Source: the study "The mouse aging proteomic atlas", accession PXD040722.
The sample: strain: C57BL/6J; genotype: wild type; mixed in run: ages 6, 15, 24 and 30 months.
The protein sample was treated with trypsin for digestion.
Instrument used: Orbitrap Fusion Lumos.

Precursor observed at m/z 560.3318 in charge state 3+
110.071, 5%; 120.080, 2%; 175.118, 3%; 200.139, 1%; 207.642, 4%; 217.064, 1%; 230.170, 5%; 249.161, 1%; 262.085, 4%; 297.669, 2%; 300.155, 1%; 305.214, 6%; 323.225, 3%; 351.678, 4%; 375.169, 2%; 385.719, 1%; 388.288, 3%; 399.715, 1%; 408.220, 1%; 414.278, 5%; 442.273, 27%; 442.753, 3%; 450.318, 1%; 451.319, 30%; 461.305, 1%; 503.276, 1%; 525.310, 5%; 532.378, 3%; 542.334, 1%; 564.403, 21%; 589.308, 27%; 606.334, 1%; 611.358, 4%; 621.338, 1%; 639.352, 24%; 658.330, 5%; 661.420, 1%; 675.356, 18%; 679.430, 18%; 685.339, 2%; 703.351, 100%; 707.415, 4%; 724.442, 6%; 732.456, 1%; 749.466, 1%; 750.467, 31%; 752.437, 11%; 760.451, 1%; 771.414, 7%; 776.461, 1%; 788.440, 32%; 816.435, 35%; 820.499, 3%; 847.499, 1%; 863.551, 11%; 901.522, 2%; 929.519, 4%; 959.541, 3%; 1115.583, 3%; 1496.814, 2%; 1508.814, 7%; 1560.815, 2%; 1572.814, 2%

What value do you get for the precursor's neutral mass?
Taking the proton mass 1.00728 off the m/z and then multiplying by 3 gives 1677.974 Da.

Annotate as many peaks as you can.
{"immonium H": 110.07, "int. M(+15.99)N": 262.09, "int. LAD": 300.16, "cleaved tag": 305.21, "int. M(+15.99)NL": 375.17, "b4-H2O 2+": 399.72, "a1": 414.28, "b1": 442.27, "y1": 451.32, "b2-CH4SO": 525.31, "y2": 564.40, "b2": 589.31, "b3-CH4SO": 639.35, "y3-H2O": 661.42, "a3": 675.36, "y3": 679.43, "b3-H2O": 685.34, "b3": 703.35, "y4-H2O": 732.46, "y4": 750.47, "b4-CH4SO": 752.44, "a4": 788.44, "b4": 816.44, "y5": 863.55, "a5": 901.52, "b5": 929.52, "b7": 1115.58}

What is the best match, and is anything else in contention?
(+304.21)-HM(+15.99)NLLADLK(+304.21) [very strong, 99%]